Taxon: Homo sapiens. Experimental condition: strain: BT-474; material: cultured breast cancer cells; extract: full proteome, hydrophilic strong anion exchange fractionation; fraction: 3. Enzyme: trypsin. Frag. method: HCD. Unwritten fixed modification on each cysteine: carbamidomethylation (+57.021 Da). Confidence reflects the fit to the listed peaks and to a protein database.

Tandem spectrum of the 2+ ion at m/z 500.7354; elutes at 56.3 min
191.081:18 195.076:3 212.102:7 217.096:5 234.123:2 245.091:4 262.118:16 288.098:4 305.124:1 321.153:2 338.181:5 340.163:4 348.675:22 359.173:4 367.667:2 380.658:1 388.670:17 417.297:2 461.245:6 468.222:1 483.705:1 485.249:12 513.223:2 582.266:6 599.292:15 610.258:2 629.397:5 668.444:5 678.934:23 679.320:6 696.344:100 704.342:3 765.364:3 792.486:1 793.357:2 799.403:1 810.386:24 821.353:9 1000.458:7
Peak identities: y2 = 338.181; y3 = 485.249; y4 = 599.292; y5 = 696.344; y5^2 = 348.675; y6 = 810.386; b1 = 191.081; b2 = 305.124; y2-17 = 321.153; y3-17 = 468.222; y4-17 = 582.266; y5-17 = 679.320; y5-17^2 = 340.163; y6-17 = 793.357; b2-17 = 288.098; p = 1000.458; int(NP) = 212.102; int(NF-28) = 234.123; int(NF) = 262.118; int(PNF) = 359.173
Suggested sequence: (+43.01)-FNPNFYR
How sure: 0.99
PTMs: carbamylation on the N-terminus
Formula: C47H61N13O12
Theoretical neutral mass: 999.4563 Da
Bonds covered: 5 of 6
From protein: Ubiquitin-conjugating enzyme E2 Z (UBE2Z, Q9H832)
Position in protein: 177-183
Species: Homo sapiens
Neutral mass: 999.456 Da
Residues whose order the peaks leave open: Y6-R7